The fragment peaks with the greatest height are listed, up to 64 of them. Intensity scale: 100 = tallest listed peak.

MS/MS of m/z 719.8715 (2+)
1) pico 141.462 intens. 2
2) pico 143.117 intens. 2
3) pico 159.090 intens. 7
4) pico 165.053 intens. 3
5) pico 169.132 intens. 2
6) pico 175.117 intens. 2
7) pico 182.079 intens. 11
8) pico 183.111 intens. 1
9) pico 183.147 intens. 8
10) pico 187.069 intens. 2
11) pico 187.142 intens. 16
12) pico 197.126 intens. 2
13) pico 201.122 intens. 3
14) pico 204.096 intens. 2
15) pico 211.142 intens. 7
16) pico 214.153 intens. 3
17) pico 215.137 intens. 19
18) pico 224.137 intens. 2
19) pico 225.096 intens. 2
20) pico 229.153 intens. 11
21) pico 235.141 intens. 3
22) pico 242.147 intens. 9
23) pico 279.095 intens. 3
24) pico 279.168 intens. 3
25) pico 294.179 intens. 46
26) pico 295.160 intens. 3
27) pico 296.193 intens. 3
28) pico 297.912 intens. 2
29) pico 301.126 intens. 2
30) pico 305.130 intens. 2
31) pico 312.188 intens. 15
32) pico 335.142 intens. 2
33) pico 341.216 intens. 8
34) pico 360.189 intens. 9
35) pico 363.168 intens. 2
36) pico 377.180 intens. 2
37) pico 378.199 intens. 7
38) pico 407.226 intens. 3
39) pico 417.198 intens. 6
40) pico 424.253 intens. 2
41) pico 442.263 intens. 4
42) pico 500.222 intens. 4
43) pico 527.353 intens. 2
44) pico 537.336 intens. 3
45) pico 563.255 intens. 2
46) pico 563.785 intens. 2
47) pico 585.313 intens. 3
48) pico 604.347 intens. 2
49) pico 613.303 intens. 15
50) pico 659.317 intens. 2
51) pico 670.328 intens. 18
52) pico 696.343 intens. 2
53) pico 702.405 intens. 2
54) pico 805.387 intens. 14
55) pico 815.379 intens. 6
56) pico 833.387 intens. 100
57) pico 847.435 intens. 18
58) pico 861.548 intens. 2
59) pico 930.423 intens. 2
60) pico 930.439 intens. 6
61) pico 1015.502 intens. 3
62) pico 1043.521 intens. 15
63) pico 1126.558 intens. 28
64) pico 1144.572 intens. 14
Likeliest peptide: HSQFIGYPITLY
Chance of being right: 0.70
Runners-up: HSQFLGYPITLY 0.25
The I/L forms fit the peaks equally well.
Annotated peaks (best match):
y1: 182.079
PI-CO internal: 183.147
IT-CO internal: 187.142
IT-H2O internal: 197.126
PI internal: 211.142
IT internal: 215.137
b2: 225.096
PIT-H2O internal: 294.179
y2: 295.160
PIT internal: 312.188
b3-H2O: 335.142
y3-H2O: 378.199
b7++: 417.198
b4: 500.222
b10-H2O++: 563.785
a5: 585.313
b5: 613.303
b6: 670.328
a7: 805.387
b7-H2O: 815.379
b7: 833.387
b8: 930.439
b9: 1043.521
b10-H2O: 1126.558
b10: 1144.572

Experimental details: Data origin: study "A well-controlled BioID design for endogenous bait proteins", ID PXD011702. Sample: Homo sapiens. Recorded for this sample: strain: HCT116; material: cells; treatment: doxorubicin and biotin; dose: doxorubicin 1 µM; biotin 50 µM; time: 24 h; medium: McCoy's 5A with dialyzed FBS; extract: streptavidin enrichment of biotinylated proteins. The proteins had been digested by trypsin. Measurements were performed with Q Exactive as the instrument. Charge deconvolution was applied to those fragments whose charge was readable.